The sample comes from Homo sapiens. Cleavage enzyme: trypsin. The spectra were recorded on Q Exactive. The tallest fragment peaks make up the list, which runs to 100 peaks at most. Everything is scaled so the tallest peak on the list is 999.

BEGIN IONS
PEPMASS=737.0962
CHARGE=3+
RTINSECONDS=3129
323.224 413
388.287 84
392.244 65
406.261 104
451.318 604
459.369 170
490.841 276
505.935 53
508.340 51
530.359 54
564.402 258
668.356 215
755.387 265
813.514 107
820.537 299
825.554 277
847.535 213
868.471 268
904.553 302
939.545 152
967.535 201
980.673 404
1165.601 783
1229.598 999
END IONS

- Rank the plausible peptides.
  [+304.2071]-TFDSIVM[+15.9949]DPK[+304.2071]K[+304.2071]
Assignment confidence: 0.99

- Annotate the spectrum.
  451.318 (y1), 980.673 (y3), 490.841 (y3++), 406.261 (b1), 668.356 (b3), 755.387 (b4), 868.471 (b5), 967.535 (b6), 1229.598 (b8), 1165.601 (b8-CH4SO), 939.545 (a6), 530.359 (int(PK[+304.2071]))

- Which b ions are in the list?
  b1, b3, b4, b5, b6 and b8.